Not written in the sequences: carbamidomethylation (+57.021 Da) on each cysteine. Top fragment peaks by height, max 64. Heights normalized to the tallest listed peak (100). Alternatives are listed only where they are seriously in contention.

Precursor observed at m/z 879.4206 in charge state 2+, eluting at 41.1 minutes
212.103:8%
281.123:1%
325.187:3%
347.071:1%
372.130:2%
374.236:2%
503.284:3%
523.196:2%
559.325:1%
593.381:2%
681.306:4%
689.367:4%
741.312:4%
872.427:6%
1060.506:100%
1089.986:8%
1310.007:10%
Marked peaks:
374.236 y4+
503.284 y5+ +E
1060.506 y10+
681.306 b6-NH3+
212.103 int. PN
325.187 int. PNI
372.130 int. PNC
Potential peptides: {"QNMPNIPNCSVEGVAK": "60%"}
Neutral mass: 1756.827 Da

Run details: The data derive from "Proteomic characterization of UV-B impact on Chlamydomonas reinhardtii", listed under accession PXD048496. The sample was sourced from Chlamydomonas reinhardtii. The sample: material: cells, membrane-enriched pellet; treatment: control (UV-B blocked); time: 16 h; medium: High Salt Medium. Proteolysis was carried out with trypsin. Data acquired on Q Exactive HF.